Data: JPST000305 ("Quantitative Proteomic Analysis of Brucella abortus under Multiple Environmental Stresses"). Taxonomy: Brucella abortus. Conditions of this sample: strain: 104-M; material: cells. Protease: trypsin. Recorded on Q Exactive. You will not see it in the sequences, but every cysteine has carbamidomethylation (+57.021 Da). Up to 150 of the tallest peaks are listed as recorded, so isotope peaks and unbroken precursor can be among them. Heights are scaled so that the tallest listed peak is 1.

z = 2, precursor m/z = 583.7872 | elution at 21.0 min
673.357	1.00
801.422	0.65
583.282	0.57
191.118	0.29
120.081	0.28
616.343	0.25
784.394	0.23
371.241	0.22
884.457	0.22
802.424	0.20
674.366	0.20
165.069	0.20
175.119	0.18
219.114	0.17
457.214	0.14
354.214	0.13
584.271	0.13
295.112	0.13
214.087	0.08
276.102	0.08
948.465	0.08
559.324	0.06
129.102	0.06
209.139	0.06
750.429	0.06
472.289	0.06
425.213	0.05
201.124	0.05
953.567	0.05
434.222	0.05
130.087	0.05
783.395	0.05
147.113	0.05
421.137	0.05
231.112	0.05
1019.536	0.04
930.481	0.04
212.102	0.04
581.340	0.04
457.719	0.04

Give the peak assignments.
175.119 = y1 | 371.241 = y3 | 472.289 = y4 | 559.324 = y5 | 616.343 = y6 | 673.357 = y7 | 801.422 = y8 | 948.465 = y9 | 219.114 = b2 | 354.214 = y3-NH3 | 784.394 = y8-NH3 | 884.457 = y9-CH4SO | 191.118 = a2 | 276.102 = internal M[+15.9949]Q | 295.112 = internal FM[+15.9949] | 120.081 = F immonium | 674.366 = y7 iso1 | 802.424 = y8 iso1

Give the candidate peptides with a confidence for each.
1) AFM[+15.9949]QGGSTPVR [99%]